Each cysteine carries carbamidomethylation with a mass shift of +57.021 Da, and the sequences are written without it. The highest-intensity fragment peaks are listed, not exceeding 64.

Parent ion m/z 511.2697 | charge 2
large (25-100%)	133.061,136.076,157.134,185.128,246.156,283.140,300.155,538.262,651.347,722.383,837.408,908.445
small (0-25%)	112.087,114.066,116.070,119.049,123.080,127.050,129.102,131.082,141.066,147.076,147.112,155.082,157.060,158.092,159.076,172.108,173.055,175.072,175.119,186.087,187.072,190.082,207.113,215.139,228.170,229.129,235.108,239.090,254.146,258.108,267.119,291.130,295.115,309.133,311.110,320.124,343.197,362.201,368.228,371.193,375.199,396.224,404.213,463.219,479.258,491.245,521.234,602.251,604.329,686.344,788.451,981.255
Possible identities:
  LADAIYEAR (0.99)
Chemical formula: C45H72N12O15
Matched intensity: 67%
Bonds covered: 8 of 8
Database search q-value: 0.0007
Observed mass: 1020.525 Da
Residues the ladder does not order: none
Peak assignments:
m/z 112.087: R-NH3 immonium
m/z 136.076: Y immonium
m/z 157.134: a2
m/z 158.092: y1-NH3
m/z 159.076: internal AD-CO
m/z 175.119: y1
m/z 185.128: b2
m/z 187.072: internal AD
m/z 229.129: y2-NH3
m/z 246.156: y2
m/z 258.108: internal ADA
m/z 300.155: b3
m/z 343.197: a4
m/z 371.193: b4
m/z 375.199: y3
m/z 463.219: internal DAIY
m/z 521.234: y4-NH3
m/z 538.262: y4
m/z 651.347: y5
m/z 722.383: y6
m/z 837.408: y7
m/z 908.445: y8

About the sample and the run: The sample was obtained from Synechococcus elongatus PCC 7942 = FACHB-805. Conditions of this sample: strain: PCC 7942; material: cells; genotype: sucrose export strain (CscB-SPS); extract: streptavidin-enriched biotinylated proteins; comparison: ManS-APEX2 bait versus parent strain without fusion. Digest: trypsin. The data come from Q Exactive. Note that fragments of known charge are reported as if singly charged.